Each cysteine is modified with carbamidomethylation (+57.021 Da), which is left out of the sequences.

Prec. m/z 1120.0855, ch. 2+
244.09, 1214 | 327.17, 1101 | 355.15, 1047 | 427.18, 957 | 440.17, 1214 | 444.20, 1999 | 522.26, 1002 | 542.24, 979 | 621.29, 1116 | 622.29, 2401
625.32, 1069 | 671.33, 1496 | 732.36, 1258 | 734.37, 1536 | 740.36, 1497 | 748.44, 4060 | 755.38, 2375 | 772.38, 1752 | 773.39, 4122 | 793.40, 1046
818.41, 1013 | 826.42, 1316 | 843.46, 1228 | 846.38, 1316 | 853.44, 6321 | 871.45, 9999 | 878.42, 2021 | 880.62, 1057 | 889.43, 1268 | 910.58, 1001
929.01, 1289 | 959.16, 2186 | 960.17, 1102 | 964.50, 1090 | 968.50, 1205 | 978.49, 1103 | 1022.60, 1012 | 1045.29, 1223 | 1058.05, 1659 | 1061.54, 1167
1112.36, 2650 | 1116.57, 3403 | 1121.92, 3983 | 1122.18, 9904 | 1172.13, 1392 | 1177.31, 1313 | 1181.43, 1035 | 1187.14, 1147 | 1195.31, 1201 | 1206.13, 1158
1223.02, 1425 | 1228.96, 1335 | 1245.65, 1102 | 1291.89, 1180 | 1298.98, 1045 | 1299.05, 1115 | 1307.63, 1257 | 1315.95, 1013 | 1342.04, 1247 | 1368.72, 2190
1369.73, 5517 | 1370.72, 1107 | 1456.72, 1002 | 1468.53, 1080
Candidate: NELTVQVSSLHAALEQERSK
Confidence in the match: toss-up
Labelled peaks: 871.45 b8; 853.44 b8-H2O; 1368.72 y12; 843.46 a8; 244.09 b2

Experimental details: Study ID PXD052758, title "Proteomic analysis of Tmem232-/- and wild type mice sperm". The sample was prepared from Mus musculus. The sample: material: sperm from caudal epididymis; time: 8 weeks old; multiplexed genotypes: Tmem232 knockout and wild type. Proteolysis was carried out with trypsin. The peptides were measured on timsTOF Pro. Processing: isotope clusters collapsed and converted to charge 1; other peaks left as measured.